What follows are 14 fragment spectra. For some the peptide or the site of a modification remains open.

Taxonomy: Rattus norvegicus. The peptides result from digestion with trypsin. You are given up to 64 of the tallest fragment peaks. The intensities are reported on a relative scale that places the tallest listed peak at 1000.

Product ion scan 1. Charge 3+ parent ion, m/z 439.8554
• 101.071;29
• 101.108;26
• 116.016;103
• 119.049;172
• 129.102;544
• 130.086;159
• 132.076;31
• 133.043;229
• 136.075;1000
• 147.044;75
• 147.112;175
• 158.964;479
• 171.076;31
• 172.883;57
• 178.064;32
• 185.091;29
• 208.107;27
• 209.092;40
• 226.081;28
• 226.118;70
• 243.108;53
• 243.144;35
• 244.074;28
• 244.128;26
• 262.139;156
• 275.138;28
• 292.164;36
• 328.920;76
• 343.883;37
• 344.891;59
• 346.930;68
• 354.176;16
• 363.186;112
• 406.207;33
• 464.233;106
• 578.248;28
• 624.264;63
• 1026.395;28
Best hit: YKNQC(+57.02)C(+57.02)TTDK (99%)
Mods: carbamidomethylation on C5 and carbamidomethylation on C6; Protein's organism: Rattus norvegicus; Order taken from the database: Y1-K2, Q4-C5
Labelled peaks:
mz,ion
101.071,imm. Q
101.108,imm. K
129.102,y1-H2O
130.086,y1-NH3
133.043,imm. C(cam)
136.075,imm. Y
147.112,y1
243.108,int(NQ)
243.144,int(KN)
244.128,y2-H2O
262.139,y2
275.138,b2-NH3
292.164,b2
363.186,y3
406.207,b3
464.233,y4
624.264,y5
1026.395,y8

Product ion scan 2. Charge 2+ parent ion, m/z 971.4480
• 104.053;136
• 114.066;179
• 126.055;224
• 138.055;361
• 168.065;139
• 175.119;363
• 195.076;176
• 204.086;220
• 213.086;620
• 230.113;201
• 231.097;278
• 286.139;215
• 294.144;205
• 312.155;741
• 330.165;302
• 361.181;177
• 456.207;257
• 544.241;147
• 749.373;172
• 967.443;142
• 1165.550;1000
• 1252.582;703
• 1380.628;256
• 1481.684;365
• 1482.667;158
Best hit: ETVMTQSPTSMSTSIGER (99%)
Mods: none; Order taken from the database: E1-T2, P8-T9, S10-M11, S12-I15, G16-E17
Labelled peaks:
mz,ion
104.053,imm. M
175.119,y1
213.086,b2-H2O
230.113,int(TQ)
231.097,b2
286.139,int(SPT)
312.155,b3-H2O
330.165,b3
361.181,y3
544.241,b5-H2O
749.373,y7
967.443,y9
1165.550,y11
1252.582,y12
1380.628,y13
1481.684,y14

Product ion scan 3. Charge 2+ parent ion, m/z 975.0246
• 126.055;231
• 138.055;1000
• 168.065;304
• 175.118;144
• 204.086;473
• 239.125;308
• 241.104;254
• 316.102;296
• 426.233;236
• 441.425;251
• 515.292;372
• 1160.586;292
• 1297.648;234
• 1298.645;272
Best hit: SPQLLIHSATSLADGVPSR (90%)
Mods: none; Protein's organism: Rattus norvegicus; Order taken from the database: S1-L4, S8-D14, G15-S18
Labelled peaks:
mz,ion
175.118,y1
426.233,b4
515.292,y5
1160.586,y12
1297.648,y13
1298.645,y13 iso1

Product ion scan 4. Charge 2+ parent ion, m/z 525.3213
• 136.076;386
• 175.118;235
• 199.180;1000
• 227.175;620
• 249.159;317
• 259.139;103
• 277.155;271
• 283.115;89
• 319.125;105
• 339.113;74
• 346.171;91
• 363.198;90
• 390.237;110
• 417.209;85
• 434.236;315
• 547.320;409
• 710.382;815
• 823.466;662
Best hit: LLIYLASTR (99%)
Mods: none; Order taken from the database: S7-T8
Labelled peaks:
mz,ion
136.076,imm. Y
175.118,y1
199.180,a2
227.175,b2
249.159,int(IY-CO)
259.139,y2-NH3
277.155,int(IY)
346.171,y3-NH3
363.198,y3
390.237,int(LIY)
417.209,y4-NH3
434.236,y4
547.320,y5
710.382,y6
823.466,y7

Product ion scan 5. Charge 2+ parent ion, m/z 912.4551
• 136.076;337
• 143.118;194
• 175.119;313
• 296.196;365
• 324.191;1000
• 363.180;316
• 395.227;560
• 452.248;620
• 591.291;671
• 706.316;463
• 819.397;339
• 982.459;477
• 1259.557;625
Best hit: (-17.03)-QLVAGINYYLDVEMGR (99%)
Mods: cyclisation to pyroglutamate on the N-terminus; Protein's organism: Rattus norvegicus; Order taken from the database: Q1-V3, N7-Y8, V12-E13, M14-G15
Labelled peaks:
mz,ion
136.076,imm. Y
175.119,y1
296.196,a3
324.191,b3
363.180,y3
395.227,b4
452.248,b5
591.291,y5
706.316,y6
819.397,y7
982.459,y8
1259.557,y10

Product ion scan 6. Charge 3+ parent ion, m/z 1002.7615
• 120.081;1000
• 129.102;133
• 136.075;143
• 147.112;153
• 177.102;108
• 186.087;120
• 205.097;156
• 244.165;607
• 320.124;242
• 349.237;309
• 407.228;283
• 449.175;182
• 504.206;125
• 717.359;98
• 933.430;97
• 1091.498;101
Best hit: FGDAPFGSDC(+57.02)EITGFGQESATDYFYPK (90%)
Mods: carbamidomethylation on C10; Protein's organism: Rattus norvegicus; Order taken from the database: F1-G2, A4-E18, S19-A20, T21-D22, Y23-F24
Labelled peaks:
mz,ion
120.081,imm. F
129.102,y1-H2O
136.075,imm. Y
147.112,y1
177.102,a2
186.087,int(GQ)
205.097,b2
244.165,y2
320.124,b3
407.228,y3
504.206,int(PFGSD)
717.359,y5
933.430,y7
1091.498,y9

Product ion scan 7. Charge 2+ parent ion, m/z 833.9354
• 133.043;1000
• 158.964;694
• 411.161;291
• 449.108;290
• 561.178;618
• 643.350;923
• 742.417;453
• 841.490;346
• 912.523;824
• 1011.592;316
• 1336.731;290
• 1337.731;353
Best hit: GIC(+57.02)PNNVAVVPISGNR (90%)
Mods: carbamidomethylation on C3; Protein's organism: Rattus norvegicus; Order taken from the database: G1-C3, P4-N6, P11-R16
Labelled peaks:
mz,ion
133.043,imm. C(cam)
643.350,y6
742.417,y7
841.490,y8
912.523,y9
1011.592,y10
1336.731,y13
1337.731,y13 iso1

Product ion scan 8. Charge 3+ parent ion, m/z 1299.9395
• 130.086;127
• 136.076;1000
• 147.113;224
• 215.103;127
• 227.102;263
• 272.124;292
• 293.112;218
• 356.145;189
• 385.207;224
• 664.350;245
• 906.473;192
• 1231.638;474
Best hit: DVGLFLFGTPEEYVDYVAEYEDDPEVLESTESIK (60%)
Labelled peaks:
mz,ion
130.086,y1-NH3
136.076,imm. Y
147.113,y1
215.103,b2
227.102,int(PE)
272.124,b3
293.112,int(EY)
356.145,int(PEE)
385.207,b4
664.350,y6
906.473,y8
1231.638,y11

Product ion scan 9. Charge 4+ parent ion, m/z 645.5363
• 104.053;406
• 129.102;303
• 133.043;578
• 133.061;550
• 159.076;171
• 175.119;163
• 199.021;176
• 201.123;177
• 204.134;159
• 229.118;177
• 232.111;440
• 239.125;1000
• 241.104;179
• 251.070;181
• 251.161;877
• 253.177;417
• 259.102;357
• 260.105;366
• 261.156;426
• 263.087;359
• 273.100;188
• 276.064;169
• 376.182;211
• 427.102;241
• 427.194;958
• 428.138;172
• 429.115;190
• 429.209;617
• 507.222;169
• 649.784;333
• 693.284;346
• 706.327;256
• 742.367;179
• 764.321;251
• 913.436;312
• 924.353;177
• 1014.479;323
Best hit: C(+57.02)VEAHKEEVTDLMLC(+57.02)AGEMDGGK (90%)
Mods: carbamidomethylation on C1 and carbamidomethylation on C15; Order taken from the database: C1-V2, E3-D11, M13-L14, G17-E18, G22-K23
Labelled peaks:
mz,ion
104.053,imm. M
129.102,y1-H2O
133.043,a1
204.134,y2
232.111,a2
260.105,b2
261.156,y3
376.182,y4
507.222,y5
649.784,b11(2+)
693.284,y7
706.327,b12(2+)
764.321,y8
924.353,y9

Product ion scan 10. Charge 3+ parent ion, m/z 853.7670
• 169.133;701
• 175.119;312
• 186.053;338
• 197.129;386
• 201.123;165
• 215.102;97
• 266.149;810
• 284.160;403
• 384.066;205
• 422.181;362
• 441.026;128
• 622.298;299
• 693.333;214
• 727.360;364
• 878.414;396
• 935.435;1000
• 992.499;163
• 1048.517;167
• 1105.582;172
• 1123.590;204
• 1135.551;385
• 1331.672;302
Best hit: GDVVMTQTPVSLPVSLGGQASISC(+57.02)R (90%)
Mods: carbamidomethylation on C24; Order taken from the database: G1-L12, P13-V14, G18-Q19, S21-I22, S23-C24
Labelled peaks:
mz,ion
169.133,int(PV-CO)
175.119,y1
197.129,int(PV)
201.123,int(SL)
215.102,int(DV)
266.149,int(PVS-H2O)
284.160,int(PVS)
422.181,y3
622.298,y5
693.333,y6
878.414,y8
935.435,y9
1048.517,y10
1135.551,y11
1331.672,y13

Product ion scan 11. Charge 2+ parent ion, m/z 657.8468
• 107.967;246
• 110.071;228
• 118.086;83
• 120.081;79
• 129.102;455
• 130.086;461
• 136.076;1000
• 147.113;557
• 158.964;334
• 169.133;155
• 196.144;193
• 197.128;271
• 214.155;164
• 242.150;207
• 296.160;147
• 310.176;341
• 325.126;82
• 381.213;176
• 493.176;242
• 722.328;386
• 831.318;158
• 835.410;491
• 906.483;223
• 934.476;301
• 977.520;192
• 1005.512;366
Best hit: C(+57.02)RELYLVAYK (99%)
Mods: carbamidomethylation on C1; Order taken from the database: C1-Y5
Labelled peaks:
mz,ion
129.102,y1-H2O
130.086,y1-NH3
136.076,imm. Y
147.113,y1
310.176,y2
381.213,y3
722.328,b5
835.410,b6
906.483,a7
934.476,b7
977.520,a8
1005.512,b8

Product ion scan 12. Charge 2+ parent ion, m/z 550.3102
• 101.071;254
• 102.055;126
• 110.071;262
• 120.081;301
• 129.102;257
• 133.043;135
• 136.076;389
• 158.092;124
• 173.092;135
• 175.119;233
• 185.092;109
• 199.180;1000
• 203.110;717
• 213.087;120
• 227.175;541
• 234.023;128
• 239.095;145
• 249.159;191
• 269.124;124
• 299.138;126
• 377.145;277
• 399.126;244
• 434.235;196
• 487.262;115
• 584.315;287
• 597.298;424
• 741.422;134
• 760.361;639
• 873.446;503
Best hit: LLIYYASTR (99%)
Mods: none; Protein's organism: Rattus norvegicus; Order taken from the database: A6-T8
Labelled peaks:
mz,ion
136.076,imm. Y
158.092,y1-NH3
175.119,y1
199.180,a2
227.175,b2
434.235,y4
597.298,y5
760.361,y6
873.446,y7

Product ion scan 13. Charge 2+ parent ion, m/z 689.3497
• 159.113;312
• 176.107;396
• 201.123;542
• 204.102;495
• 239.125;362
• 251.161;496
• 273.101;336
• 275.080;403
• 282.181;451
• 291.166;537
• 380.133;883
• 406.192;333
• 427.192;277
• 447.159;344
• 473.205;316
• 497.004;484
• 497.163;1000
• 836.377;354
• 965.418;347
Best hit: LSVIEMADLDGSK (90%)
Mods: none; Protein's organism: Rattus norvegicus; Order taken from the database: L1-S2, V3-I4, M6-L9, G11-K13
Labelled peaks:
mz,ion
201.123,b2
282.181,b3-H2O
291.166,y3
406.192,y4
836.377,y8
965.418,y9

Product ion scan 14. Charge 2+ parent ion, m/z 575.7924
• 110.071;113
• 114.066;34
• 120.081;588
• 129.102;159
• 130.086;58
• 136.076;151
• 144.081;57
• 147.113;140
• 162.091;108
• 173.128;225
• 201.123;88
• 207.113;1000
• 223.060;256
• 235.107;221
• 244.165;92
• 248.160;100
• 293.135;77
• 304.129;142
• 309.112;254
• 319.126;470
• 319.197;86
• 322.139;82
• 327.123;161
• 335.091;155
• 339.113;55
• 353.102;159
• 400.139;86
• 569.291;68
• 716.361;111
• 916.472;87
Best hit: SFSIFSYATK (99%)
Mods: none; Protein's organism: Rattus norvegicus; Order taken from the database: S1-F2, S6-Y7
Labelled peaks:
mz,ion
120.081,imm. F
129.102,y1-H2O
130.086,y1-NH3
136.076,imm. Y
147.113,y1
173.128,int(SI-CO)
201.123,int(SI)
207.113,a2
235.107,b2
248.160,y2
304.129,b3-H2O
319.197,y3
322.139,b3
569.291,y5
716.361,y6
916.472,y8